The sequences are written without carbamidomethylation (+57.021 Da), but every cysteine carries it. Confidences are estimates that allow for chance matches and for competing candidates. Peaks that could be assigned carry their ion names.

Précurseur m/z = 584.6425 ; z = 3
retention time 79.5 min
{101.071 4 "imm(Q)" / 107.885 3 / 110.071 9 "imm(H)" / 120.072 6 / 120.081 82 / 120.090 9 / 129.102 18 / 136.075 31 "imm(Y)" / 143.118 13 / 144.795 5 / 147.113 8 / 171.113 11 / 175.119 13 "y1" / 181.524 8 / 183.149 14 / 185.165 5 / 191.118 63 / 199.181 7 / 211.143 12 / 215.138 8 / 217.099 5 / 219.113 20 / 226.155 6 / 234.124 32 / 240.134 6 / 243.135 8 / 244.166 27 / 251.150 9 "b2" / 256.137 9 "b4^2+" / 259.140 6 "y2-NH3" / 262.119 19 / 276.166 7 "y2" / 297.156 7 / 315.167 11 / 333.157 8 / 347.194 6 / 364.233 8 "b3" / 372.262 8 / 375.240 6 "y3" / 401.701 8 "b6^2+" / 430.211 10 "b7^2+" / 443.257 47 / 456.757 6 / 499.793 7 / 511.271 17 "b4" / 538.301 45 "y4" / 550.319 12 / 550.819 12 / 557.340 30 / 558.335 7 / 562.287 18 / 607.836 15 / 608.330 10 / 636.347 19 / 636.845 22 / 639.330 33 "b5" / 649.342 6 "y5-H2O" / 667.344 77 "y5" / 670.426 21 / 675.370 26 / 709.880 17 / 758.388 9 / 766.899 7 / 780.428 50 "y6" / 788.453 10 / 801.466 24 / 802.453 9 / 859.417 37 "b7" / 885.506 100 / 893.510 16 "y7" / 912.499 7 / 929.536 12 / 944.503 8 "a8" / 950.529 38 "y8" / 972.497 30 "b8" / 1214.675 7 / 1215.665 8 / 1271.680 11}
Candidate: HLLM(ox)QYGLIEYVTR
Conf.: 99%
Modified residues: oxidation on M4 | Error: -1.1 ppm | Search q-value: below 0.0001 | Organism: Toxoplasma gondii | Observed mass: 1750.906 Da

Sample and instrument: Organism(s): Toxoplasma gondii ME49. Conditions of this sample: strain: ME49; extract: in-gel tryptic digest. Proteolysis was carried out with trypsin. The data come from Orbitrap Eclipse.